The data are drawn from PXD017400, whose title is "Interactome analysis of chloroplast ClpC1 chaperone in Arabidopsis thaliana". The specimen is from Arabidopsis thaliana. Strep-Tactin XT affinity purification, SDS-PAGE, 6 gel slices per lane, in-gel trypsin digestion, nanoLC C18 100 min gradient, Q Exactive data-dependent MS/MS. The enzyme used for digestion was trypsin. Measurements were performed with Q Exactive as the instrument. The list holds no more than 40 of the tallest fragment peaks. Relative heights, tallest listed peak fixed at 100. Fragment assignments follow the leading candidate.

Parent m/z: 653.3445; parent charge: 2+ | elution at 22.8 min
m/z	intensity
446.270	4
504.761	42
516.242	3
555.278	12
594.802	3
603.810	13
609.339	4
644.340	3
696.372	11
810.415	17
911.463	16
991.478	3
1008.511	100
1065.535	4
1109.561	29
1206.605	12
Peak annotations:
ion	m/z
y4	446.270
y9++	504.761
y10++	555.278
y11-H2O++	594.802
y11++	603.810
y5	609.339
prec-H2O++	644.340
y6	696.372
y7	810.415
y8	911.463
y9-NH3	991.478
y9	1008.511
y10	1109.561
y11	1206.605
Sequences that fit:
1) VPTPTNSYTGIR, probability 99%
Elemental formula: C57H92N16O19
Calculated monoisotopic mass: 1304.6725 Da
Explained intensity: 97%
Cleavages seen: 8 of 11
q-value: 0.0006
Residues the ladder does not order: T9-R12